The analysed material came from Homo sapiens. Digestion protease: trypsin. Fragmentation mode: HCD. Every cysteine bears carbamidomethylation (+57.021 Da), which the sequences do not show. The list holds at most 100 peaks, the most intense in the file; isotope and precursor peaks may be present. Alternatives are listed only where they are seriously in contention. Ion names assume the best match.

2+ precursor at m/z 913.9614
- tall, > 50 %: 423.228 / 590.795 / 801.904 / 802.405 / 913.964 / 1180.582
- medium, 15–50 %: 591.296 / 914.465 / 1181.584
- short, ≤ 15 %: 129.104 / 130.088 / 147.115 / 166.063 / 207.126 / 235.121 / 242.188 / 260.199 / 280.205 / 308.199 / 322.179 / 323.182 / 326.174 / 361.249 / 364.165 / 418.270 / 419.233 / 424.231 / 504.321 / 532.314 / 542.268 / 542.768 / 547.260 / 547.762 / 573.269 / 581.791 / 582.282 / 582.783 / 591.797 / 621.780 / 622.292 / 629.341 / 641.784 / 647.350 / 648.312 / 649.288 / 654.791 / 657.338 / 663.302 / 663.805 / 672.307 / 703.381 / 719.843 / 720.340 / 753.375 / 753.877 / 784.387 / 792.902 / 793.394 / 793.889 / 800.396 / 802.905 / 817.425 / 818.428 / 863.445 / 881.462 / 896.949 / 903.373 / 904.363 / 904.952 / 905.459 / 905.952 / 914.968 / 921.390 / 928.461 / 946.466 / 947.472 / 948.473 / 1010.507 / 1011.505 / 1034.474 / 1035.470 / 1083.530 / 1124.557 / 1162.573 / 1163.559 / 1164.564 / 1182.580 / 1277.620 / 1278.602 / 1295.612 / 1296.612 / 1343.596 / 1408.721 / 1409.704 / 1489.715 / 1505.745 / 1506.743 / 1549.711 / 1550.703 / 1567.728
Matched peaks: 147.115 is y1, 260.199 is y2, 361.249 is y3, 418.270 is y4, 703.381 is y7, 817.425 is y8, 946.466 is y9, 1083.530 is y10, 542.268 is y10++, 1180.582 is y11, 590.795 is y11++, 1505.745 is y14, 753.375 is y14++, 801.904 is y15++, 322.179 is b3, 419.233 is b4, 532.314 is b5, 647.350 is b6, 881.462 is b8, 1010.507 is b9, 1124.557 is b10, 1295.612 is b12, 648.312 is b12++, 1567.728 is b15, 129.104 is y1-H2O, 130.088 is y1-NH3, 242.188 is y2-H2O, 800.396 is y8-NH3, 928.461 is y9-H2O, 1162.573 is y11-H2O, 581.791 is y11-H2O++, 792.902 is y15-H2O++, 793.394 is y15-NH3++, 629.341 is b6-H2O, 863.445 is b8-H2O, 1163.559 is b11-H2O, 582.282 is b11-H2O++, 1549.711 is b15-H2O, 504.321 is a5, 904.952 is parent-H2O++, 913.964 is parent++, 207.126 is internal-PH-CO, 235.121 is internal-PH, 308.199 is internal-IPP, 326.174 is internal-PLD, 364.165 is internal-PHE, 423.228 is internal-PPLD, 657.338 is internal-PPLDPH, 323.182 is b3 isotope, 424.231 is internal-PPLD isotope, 542.768 is y10++ isotope, 582.783 is b11-H2O++ isotope, 591.296 is y11++ isotope, 591.797 is y11++ 2nd isotope, 753.877 is y14++ isotope, 793.889 is y15-NH3++ isotope, 802.405 is y15++ isotope, 802.905 is y15++ 2nd isotope, 818.428 is y8 isotope, 905.459 is parent-H2O++ isotope, 914.465 is parent++ isotope, 914.968 is parent++ 2nd isotope, 947.472 is y9 isotope, 948.473 is y9 2nd isotope, 1011.505 is b9 isotope, 1164.564 is b11-H2O isotope, 1181.584 is y11 isotope, 1182.580 is y11 2nd isotope, 1296.612 is b12 isotope, 1506.743 is y14 isotope, 1550.703 is b15-H2O isotope
Interpretation: (-17.03)-QIPPLDPHENGNNGTIK - confident
PTMs: cyclisation to pyroglutamate on the N-terminus; Calculated monoisotopic mass: 1825.8959 Da; Mass error: +6.8 ppm; Bonds covered: 14 of 16; Protein match: Ras-related protein Rab-31 (RAB31, Q13636); Protein's organism: Homo sapiens; Stretches of unproven order: Q1-I2, G11-N12